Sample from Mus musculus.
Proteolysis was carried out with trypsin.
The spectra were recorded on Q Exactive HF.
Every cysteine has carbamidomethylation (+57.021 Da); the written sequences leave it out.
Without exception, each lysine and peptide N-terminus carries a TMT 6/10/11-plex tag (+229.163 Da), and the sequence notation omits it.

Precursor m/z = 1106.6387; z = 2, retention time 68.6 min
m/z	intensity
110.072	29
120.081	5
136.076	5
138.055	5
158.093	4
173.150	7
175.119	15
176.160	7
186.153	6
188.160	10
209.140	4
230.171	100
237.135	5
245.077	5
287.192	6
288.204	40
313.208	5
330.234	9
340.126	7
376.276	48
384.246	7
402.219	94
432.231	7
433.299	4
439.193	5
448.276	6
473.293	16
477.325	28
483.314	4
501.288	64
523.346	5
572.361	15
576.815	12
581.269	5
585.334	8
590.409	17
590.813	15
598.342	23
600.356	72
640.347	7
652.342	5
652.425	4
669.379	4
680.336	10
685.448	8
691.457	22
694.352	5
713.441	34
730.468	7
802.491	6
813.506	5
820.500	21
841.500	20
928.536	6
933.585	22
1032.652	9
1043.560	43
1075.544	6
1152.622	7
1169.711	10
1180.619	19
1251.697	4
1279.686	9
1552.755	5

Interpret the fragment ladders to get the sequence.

The precursor at m/z 1106.6387 with charge 2+ has a neutral mass of 2211.263 Da.

With water plus a proton (19.018) as the starting point, the y ladder from the C-terminus reads:
y1 376.276: +357.258 = K(+229.16)
y2 477.325: +101.049 = T
y3 590.409: +113.084 = L/I
y4 691.457: +101.048 = T
y5 820.500: +129.043 = E
y6 933.585: +113.085 = L/I
y7 1032.652: +99.067 = V
y8 1169.711: +137.059 = H
From the last y ion to the whole peptide (MH+): 1042.56 = an unread stretch

b series, N-terminal end first, starting from the mass of a proton (1.007):
b1 287.192: +286.185 = G with the terminal +229.16
b2 402.219: +115.027 = D
b3 501.288: +99.069 = V
b4 600.356: +99.068 = V
b5 713.441: +113.085 = L/I
b6 841.500: +128.059 = Q
b7 928.536: +87.036 = S
b8 1043.560: +115.024 = D
b9 1180.619: +137.059 = H
b10 1279.686: +99.067 = V

matched_peptide = GDVVLQSDHVIETLTK; calculated_mass = 2211.252 Da. These steps cannot tell L from I.

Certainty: 0.99
Annotated peaks: 376.276 y1, 477.325 y2, 590.409 y3, 691.457 y4, 820.500 y5, 933.585 y6, 1032.652 y7, 1169.711 y8, 287.192 b1, 402.219 b2, 501.288 b3, 600.356 b4, 713.441 b5, 841.500 b6, 928.536 b7, 1043.560 b8, 1180.619 b9, 590.813 b9 2+, 1279.686 b10, 640.347 b10 2+, 802.491 y5-H2O, 473.293 a3, 572.361 a4, 685.448 a5, 813.506 a6, 1152.622 a9, 1251.697 a10, 209.140 internal HV-CO, 237.135 internal HV, 340.126 internal SDH, 439.193 internal SDHV, 110.072 H immonium, 230.171 intact tag